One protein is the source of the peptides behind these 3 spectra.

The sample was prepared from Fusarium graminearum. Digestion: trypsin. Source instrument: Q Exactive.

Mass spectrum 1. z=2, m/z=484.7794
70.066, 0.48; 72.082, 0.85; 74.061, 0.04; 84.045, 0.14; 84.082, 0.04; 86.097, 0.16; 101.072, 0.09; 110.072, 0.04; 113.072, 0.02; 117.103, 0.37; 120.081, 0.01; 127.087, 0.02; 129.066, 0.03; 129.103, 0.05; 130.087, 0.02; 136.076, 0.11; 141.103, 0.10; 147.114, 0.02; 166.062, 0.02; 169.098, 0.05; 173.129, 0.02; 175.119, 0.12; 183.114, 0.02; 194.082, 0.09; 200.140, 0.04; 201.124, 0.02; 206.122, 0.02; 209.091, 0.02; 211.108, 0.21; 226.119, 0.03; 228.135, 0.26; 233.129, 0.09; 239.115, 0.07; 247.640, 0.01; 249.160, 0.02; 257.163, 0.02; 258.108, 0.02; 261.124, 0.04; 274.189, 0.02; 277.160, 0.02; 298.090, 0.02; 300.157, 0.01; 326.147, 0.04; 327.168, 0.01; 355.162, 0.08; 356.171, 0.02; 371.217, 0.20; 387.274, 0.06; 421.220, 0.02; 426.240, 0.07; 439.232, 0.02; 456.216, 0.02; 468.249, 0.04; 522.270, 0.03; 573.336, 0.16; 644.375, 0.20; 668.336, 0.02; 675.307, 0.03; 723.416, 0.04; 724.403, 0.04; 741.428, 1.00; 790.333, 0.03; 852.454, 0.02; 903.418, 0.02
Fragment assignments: 175.119 is y1, 274.189 is y2, 387.274 is y3, 573.336 is y5, 644.375 is y6, 741.428 is y7, 371.217 is y7(2+), 228.135 is b2, 257.163 is y2-NH3, 723.416 is y7-H2O, 724.403 is y7-NH3, 852.454 is y8-NH3, 426.240 is y8-H2O(2+), 211.108 is b2-NH3, 200.140 is a2, 129.066 is internal AG, 141.103 is internal PA-CO, 169.098 is internal PA, 226.119 is internal QP, 258.108 is internal AGE, 300.157 is internal GEI, 355.162 is internal PAGE, 468.249 is internal PAGEI, 70.066 is imm(P), 72.082 is imm(V), 84.045 is imm(E-H2O), 86.097 is imm(L/I), 101.072 is imm(Q)
Putative peptide: VQPAGEIVR
Confidence in the match: 99%

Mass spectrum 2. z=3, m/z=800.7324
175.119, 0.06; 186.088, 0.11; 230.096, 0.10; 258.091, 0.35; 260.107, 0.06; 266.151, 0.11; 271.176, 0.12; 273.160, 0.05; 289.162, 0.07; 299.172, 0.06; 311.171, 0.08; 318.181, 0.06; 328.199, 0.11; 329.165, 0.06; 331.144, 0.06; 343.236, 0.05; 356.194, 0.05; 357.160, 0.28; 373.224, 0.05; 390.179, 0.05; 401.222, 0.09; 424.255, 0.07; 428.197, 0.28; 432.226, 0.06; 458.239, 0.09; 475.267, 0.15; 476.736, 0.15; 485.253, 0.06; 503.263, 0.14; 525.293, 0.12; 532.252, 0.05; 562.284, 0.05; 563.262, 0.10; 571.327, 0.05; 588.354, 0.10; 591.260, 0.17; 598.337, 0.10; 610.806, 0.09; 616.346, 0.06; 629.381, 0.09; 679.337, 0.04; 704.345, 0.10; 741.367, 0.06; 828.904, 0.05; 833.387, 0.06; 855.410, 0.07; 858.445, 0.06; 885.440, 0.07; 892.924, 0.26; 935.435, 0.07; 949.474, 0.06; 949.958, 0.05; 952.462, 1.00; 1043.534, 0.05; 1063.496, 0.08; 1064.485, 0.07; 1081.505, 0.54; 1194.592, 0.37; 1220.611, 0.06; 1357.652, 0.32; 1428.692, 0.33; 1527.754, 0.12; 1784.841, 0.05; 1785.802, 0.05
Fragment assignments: 175.119 is y1, 289.162 is y2, 525.293 is y4, 741.367 is y6, 855.410 is y7, 952.462 is y8, 476.736 is y8(2+), 1081.505 is y9, 1194.592 is y10, 1357.652 is y11, 679.337 is y11(2+), 1428.692 is y12, 1527.754 is y13, 1784.841 is y15, 892.924 is y15(2+), 949.474 is y16(2+), 186.088 is b3, 299.172 is b4, 356.194 is b5, 503.263 is b6, 616.346 is b7, 1043.534 is b11, 935.435 is y8-NH3, 1063.496 is y9-H2O, 1064.485 is y9-NH3, 532.252 is y9-H2O(2+), 485.253 is b6-H2O, 598.337 is b7-H2O, 271.176 is a4, 328.199 is a5, 475.267 is a6, 588.354 is a7, 230.096 is internal PC(cam)-CO, 258.091 is internal PC(cam), 260.107 is internal C(cam)V, 318.181 is internal LGF, 331.144 is internal C(cam)VA, 357.160 is internal PC(cam)V, 428.197 is internal PC(cam)VA, 591.260 is internal PC(cam)VAY, 704.345 is internal PC(cam)VAYI
Putative peptide: AGGLGFLPC(cam)VAYIEPNSEHVNR
Confidence in the match: 99%

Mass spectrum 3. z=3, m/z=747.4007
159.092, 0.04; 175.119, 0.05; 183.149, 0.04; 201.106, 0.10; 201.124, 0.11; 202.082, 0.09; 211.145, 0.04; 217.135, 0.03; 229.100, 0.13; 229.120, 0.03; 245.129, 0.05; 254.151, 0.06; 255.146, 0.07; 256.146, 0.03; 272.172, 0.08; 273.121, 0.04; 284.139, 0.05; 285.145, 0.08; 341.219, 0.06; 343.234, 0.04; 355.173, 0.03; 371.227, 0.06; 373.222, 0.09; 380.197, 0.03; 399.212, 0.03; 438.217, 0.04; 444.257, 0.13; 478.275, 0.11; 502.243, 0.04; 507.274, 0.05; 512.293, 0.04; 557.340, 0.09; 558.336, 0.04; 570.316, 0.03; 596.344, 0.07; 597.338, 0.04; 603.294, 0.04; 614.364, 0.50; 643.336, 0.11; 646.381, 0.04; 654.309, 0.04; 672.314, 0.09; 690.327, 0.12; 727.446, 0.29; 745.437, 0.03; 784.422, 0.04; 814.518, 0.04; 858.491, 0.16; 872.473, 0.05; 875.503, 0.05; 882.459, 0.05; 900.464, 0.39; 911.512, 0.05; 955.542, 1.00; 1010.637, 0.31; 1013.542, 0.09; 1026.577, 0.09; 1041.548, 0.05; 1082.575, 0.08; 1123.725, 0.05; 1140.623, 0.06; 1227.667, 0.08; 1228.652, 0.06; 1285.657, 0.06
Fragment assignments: 175.119 is y1, 272.172 is y2, 373.222 is y3, 444.257 is y4, 557.340 is y5, 614.364 is y6, 727.446 is y7, 858.491 is y8, 955.542 is y9, 478.275 is y9(2+), 1026.577 is y10, 1140.623 is y11, 1227.667 is y12, 245.129 is b2, 502.243 is b4, 603.294 is b5, 690.327 is b6, 900.464 is b8, 1013.542 is b9, 1285.657 is b12, 255.146 is y2-NH3, 597.338 is y6-NH3, 672.314 is b6-H2O, 882.459 is b8-H2O, 1082.575 is b10-H2O, 217.135 is a2, 872.473 is a8, 183.149 is internal PL-CO, 201.106 is internal PM-CO, 201.124 is internal IS, 202.082 is internal SN, 211.145 is internal PL, 229.100 is internal PM, 256.146 is internal PW-CO, 273.121 is internal SNA, 284.139 is internal PW, 512.293 is internal PMLGI, 596.344 is internal PLISNA, 159.092 is imm(W)
Putative peptide: FPWATSPLISNAPMLGIATPR
Confidence in the match: 99%

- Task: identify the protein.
  Uncharacterized protein (FUG_LOCUS35239, A0A2H3FKN1, Gibberella zeae).

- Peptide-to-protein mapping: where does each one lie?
  FPWATSPLISNAPMLGIATPR (10-30), AGGLGFLPCVAYIEPNSEHVNR (38-59), VQPAGEIVR (329-337).

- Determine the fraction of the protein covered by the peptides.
  15% coverage, from 52 of 354 residues.